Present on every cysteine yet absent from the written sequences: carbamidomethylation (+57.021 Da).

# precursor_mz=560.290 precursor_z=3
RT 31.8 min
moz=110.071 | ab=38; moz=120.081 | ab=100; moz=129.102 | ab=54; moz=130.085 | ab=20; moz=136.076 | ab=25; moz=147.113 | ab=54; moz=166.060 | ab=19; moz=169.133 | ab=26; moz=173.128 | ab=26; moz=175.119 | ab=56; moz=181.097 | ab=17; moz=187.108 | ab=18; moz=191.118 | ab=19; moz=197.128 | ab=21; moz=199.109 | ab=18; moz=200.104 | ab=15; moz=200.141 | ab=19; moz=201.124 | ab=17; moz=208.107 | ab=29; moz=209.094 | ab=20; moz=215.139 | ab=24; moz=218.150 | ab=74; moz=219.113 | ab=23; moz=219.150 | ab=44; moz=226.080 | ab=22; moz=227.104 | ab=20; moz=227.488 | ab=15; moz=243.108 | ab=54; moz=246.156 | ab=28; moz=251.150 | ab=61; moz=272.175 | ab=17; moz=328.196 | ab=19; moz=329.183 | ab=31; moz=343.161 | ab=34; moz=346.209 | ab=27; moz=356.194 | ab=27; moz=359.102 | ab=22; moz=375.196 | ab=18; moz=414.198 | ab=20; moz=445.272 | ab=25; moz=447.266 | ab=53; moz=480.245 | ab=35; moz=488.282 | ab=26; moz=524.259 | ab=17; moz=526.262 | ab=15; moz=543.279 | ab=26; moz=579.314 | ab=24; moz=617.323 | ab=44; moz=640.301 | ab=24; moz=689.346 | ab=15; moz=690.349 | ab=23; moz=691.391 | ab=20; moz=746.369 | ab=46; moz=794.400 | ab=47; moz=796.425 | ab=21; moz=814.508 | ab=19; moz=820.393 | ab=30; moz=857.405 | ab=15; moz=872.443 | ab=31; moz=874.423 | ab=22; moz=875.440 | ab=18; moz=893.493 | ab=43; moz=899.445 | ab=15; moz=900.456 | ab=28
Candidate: IHPVPFNQEELEAR (almost certain)
Mods: none | Calculated monoisotopic mass: 1677.8475 Da | Intensity explained: 28% | Cleavages seen: 10 of 13 | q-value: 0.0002 | Observed mass: 1677.848 Da
Assignments:
moz=110.071 | ab=38 | label=imm(H); moz=120.081 | ab=100 | label=imm(F); moz=129.102 | ab=54 | label=unknown; moz=130.085 | ab=20 | label=unknown; moz=136.076 | ab=25 | label=unknown; moz=147.113 | ab=54 | label=unknown; moz=166.060 | ab=19 | label=unknown; moz=169.133 | ab=26 | label=unknown; moz=173.128 | ab=26 | label=unknown; moz=175.119 | ab=56 | label=y1; moz=181.097 | ab=17 | label=unknown; moz=187.108 | ab=18 | label=unknown; moz=191.118 | ab=19 | label=unknown; moz=197.128 | ab=21 | label=unknown; moz=199.109 | ab=18 | label=unknown; moz=200.104 | ab=15 | label=unknown; moz=200.141 | ab=19 | label=unknown; moz=201.124 | ab=17 | label=unknown; moz=208.107 | ab=29 | label=unknown; moz=209.094 | ab=20 | label=unknown; moz=215.139 | ab=24 | label=unknown; moz=218.150 | ab=74 | label=unknown; moz=219.113 | ab=23 | label=unknown; moz=219.150 | ab=44 | label=unknown; moz=226.080 | ab=22 | label=unknown; moz=227.104 | ab=20 | label=unknown; moz=227.488 | ab=15 | label=unknown; moz=243.108 | ab=54 | label=unknown; moz=246.156 | ab=28 | label=y2; moz=251.150 | ab=61 | label=b2; moz=272.175 | ab=17 | label=unknown; moz=328.196 | ab=19 | label=unknown; moz=329.183 | ab=31 | label=unknown; moz=343.161 | ab=34 | label=unknown; moz=346.209 | ab=27 | label=unknown; moz=356.194 | ab=27 | label=unknown; moz=359.102 | ab=22 | label=unknown; moz=375.196 | ab=18 | label=y3; moz=414.198 | ab=20 | label=unknown; moz=445.272 | ab=25 | label=unknown; moz=447.266 | ab=53 | label=b4; moz=480.245 | ab=35 | label=unknown; moz=488.282 | ab=26 | label=y4; moz=524.259 | ab=17 | label=unknown; moz=526.262 | ab=15 | label=unknown; moz=543.279 | ab=26 | label=unknown; moz=579.314 | ab=24 | label=unknown; moz=617.323 | ab=44 | label=y5; moz=640.301 | ab=24 | label=unknown; moz=689.346 | ab=15 | label=unknown; moz=690.349 | ab=23 | label=unknown; moz=691.391 | ab=20 | label=b6; moz=746.369 | ab=46 | label=y6; moz=794.400 | ab=47 | label=unknown; moz=796.425 | ab=21 | label=unknown; moz=814.508 | ab=19 | label=unknown; moz=820.393 | ab=30 | label=unknown; moz=857.405 | ab=15 | label=y7-NH3; moz=872.443 | ab=31 | label=unknown; moz=874.423 | ab=22 | label=y7; moz=875.440 | ab=18 | label=unknown; moz=893.493 | ab=43 | label=unknown; moz=899.445 | ab=15 | label=unknown; moz=900.456 | ab=28 | label=unknown

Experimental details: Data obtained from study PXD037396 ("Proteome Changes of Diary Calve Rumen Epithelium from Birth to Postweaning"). The biological source of the sample is Bos taurus. Sample details: strain: Holstein; material: rumen epithelium. Cleaved with trypsin. Setup: Q Exactive HF, HCD.